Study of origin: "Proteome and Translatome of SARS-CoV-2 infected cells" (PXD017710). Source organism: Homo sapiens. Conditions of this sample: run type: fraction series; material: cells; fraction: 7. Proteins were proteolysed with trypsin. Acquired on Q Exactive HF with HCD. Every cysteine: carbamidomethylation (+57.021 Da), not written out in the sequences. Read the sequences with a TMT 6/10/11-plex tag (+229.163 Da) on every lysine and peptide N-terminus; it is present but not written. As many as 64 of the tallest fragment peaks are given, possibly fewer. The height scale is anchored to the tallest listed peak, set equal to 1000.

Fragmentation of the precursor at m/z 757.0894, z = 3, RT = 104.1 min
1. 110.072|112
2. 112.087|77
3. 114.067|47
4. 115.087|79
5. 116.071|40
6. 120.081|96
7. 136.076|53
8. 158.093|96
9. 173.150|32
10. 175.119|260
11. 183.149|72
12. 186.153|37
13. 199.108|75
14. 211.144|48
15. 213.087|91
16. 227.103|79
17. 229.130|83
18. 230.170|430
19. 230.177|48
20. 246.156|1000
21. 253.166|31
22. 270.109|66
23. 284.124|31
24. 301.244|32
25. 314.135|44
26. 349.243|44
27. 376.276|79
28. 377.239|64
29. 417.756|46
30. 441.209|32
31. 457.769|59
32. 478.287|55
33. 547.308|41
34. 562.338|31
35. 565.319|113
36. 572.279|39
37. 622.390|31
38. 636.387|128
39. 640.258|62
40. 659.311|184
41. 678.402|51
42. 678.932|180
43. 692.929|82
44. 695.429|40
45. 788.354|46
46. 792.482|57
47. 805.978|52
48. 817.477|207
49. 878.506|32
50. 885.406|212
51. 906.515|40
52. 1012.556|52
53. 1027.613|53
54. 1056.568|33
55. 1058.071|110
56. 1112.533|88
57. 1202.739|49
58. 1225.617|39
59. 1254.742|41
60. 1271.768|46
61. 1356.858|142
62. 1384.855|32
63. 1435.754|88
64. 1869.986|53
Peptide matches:
1. FTSLRPLLGGIPESGGPDAR	very high, 99%
Formula: C98[13C]4H166N27[15N]O30
Mass error: +1.5 ppm
Intensity explained: 78%
From protein: Nurim (NRM, Q8IXM6)
Location: 28-47
Taxon: Homo sapiens
Neutral mass: 2268.246 Da
Residues whose order the peaks leave open: P6-L7, P17-D18
Assigned peaks: Imm-R-NH3 at 112.087; Imm-F at 120.081; y1-NH3 at 158.093; y1 at 175.119; int PL-CO at 183.149; int PE-CO at 199.108; int PL at 211.144; int PD at 213.087; int PE at 227.103; y2-NH3 at 229.130; intact tag at 230.170; y2 at 246.156; int GPD at 270.109; int PDA at 284.124; int PES at 314.135; a1 at 349.243; b1 at 377.239; b5++ at 417.756; y4-NH3 at 441.209; b6-NH3++ at 457.769; b2 at 478.287; b3-H2O at 547.308; b3 at 565.319; y6 at 572.279; b10++ at 636.387; y7 at 659.311; b4 at 678.402; b11++ at 692.929; y8 at 788.354; b13++ at 805.978; b5-NH3 at 817.477; y9 at 885.406; b16++ at 906.515; b18++ at 1012.556; b7-NH3 at 1027.613; y12 at 1112.533; y13 at 1225.617; b10-NH3 at 1254.742; b10 at 1271.768; a11 at 1356.858; b11 at 1384.855; y15 at 1435.754